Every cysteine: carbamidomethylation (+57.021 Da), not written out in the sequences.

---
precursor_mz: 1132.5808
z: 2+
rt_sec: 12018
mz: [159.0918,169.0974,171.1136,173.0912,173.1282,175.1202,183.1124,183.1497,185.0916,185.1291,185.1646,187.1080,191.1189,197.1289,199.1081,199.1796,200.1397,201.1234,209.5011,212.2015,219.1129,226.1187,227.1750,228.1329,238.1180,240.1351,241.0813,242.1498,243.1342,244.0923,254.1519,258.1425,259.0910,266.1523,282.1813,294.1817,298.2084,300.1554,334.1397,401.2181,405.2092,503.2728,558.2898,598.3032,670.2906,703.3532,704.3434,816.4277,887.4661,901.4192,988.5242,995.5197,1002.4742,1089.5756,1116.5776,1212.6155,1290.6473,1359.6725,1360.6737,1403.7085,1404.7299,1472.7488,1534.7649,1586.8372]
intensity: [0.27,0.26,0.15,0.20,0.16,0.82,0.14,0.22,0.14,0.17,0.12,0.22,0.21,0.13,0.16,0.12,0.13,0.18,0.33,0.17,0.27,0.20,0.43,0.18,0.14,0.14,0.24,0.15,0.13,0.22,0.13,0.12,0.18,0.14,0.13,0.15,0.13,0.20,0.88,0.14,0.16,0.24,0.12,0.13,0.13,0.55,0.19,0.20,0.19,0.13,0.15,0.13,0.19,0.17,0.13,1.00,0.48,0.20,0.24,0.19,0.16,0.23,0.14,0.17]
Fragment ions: {"y1 +R": 175.1202, "y4 +AWA": 503.2728, "y6 +AE": 703.3532, "y7 +I": 816.4277, "y8 +A": 887.4661, "y9 +T": 988.5242, "y10 +T": 1089.5756, "y12 +SN": 1290.6473, "y13 +L": 1403.7085, "b2 +VQ": 228.1329, "b11-CH4SO": 1212.6155, "b12-H2O": 1359.6725, "a2": 200.1397, "immonium W": 159.0918, "b12-H2O 13C": 1360.6737}
Proposed peptide: VQRAVCM(ox)LSNTTAIAEAWAR
Confidence in the match: 0.99
Other possibilities: n/a
Molecular formula: C95H158N30O30S2
Matched intensity: 35%
Cleavages seen: 10 of 19
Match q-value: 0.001
Stretches of unproven order: V1-Q2, R3-M7, S9-N10, A15-E16, A17-A19

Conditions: Sample source (organism): Felis catus. The sample: material: brain tissue; health: healthy. The enzyme used for digestion was trypsin. The instrument in this experiment was Q Exactive HF; ions were fragmented by HCD.